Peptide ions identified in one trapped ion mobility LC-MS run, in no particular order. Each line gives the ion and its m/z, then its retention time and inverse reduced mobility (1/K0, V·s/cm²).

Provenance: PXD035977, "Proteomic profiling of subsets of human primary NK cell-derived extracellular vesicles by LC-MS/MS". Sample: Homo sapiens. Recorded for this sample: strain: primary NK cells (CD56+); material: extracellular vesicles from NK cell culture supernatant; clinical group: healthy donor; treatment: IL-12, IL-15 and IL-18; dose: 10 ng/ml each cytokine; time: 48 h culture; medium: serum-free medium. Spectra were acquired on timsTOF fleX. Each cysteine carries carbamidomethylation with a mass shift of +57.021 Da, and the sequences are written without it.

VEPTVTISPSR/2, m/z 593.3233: 17.3 min, 1/K0 0.881
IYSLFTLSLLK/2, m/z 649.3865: 53.6 min, 1/K0 0.969
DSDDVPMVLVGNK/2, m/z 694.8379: 30.9 min, 1/K0 0.958
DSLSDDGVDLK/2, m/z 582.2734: 20.6 min, 1/K0 0.888
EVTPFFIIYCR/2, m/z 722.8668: 47.1 min, 1/K0 1.003
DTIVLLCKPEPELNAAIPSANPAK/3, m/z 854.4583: 37.6 min, 1/K0 0.992
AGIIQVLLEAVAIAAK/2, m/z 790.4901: 65.5 min, 1/K0 1.132
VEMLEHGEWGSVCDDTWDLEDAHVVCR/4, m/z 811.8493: 37.2 min, 1/K0 0.964
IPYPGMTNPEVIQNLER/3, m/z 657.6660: 37.4 min, 1/K0 0.925
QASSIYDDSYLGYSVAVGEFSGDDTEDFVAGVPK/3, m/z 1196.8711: 54.2 min, 1/K0 1.236
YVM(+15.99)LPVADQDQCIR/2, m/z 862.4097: 26.3 min, 1/K0 1.072
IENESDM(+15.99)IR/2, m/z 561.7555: 9.3 min, 1/K0 0.866
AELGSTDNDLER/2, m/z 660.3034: 12.7 min, 1/K0 0.929
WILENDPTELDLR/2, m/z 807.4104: 40.9 min, 1/K0 1.065
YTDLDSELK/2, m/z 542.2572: 18.4 min, 1/K0 0.889
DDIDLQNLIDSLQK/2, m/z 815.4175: 54.0 min, 1/K0 1.061
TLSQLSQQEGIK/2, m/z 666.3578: 16.8 min, 1/K0 0.957
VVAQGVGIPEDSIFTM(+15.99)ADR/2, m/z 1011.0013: 36.8 min, 1/K0 1.170
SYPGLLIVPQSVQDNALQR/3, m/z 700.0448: 41.7 min, 1/K0 0.948
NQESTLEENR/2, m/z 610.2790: 8.2 min, 1/K0 0.890
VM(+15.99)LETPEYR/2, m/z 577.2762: 18.3 min, 1/K0 0.890
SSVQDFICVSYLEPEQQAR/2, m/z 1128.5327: 42.4 min, 1/K0 1.220
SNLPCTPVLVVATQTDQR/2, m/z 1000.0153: 33.1 min, 1/K0 1.171
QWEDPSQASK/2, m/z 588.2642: 10.5 min, 1/K0 0.873
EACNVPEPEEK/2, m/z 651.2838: 10.3 min, 1/K0 0.899
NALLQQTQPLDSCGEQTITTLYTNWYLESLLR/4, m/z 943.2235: 60.8 min, 1/K0 1.110
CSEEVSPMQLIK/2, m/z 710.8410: 29.3 min, 1/K0 0.981
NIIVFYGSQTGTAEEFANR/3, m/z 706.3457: 35.6 min, 1/K0 0.961
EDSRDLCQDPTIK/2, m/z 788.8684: 12.0 min, 1/K0 1.017
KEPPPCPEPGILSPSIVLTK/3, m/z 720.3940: 32.9 min, 1/K0 0.915
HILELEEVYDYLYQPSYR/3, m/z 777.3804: 49.6 min, 1/K0 1.028
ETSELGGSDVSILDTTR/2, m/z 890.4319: 29.6 min, 1/K0 1.083
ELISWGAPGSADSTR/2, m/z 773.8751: 27.8 min, 1/K0 1.022
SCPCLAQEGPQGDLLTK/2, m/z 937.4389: 25.0 min, 1/K0 1.115
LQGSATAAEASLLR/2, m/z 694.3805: 23.2 min, 1/K0 0.981
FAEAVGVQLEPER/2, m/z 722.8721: 26.4 min, 1/K0 1.075
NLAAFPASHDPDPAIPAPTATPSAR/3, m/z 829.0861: 29.1 min, 1/K0 0.969
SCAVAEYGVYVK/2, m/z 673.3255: 21.8 min, 1/K0 0.997
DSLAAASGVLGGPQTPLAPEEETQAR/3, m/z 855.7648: 36.6 min, 1/K0 1.049
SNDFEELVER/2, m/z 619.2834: 26.6 min, 1/K0 0.902
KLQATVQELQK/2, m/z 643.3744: 11.6 min, 1/K0 0.957
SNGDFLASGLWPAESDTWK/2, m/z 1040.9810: 47.8 min, 1/K0 1.190
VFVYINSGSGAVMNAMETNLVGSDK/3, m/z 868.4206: 47.1 min, 1/K0 1.056
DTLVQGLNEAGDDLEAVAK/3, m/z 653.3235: 44.2 min, 1/K0 0.894
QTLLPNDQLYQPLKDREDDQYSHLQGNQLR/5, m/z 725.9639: 29.2 min, 1/K0 0.977
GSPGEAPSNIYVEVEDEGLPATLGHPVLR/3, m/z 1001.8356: 43.8 min, 1/K0 1.174
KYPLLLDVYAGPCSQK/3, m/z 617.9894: 32.2 min, 1/K0 0.923
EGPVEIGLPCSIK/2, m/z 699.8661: 31.3 min, 1/K0 0.983
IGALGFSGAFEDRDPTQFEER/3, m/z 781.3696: 34.7 min, 1/K0 0.914
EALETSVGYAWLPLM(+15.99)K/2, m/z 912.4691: 44.4 min, 1/K0 1.126
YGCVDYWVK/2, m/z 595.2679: 24.6 min, 1/K0 0.916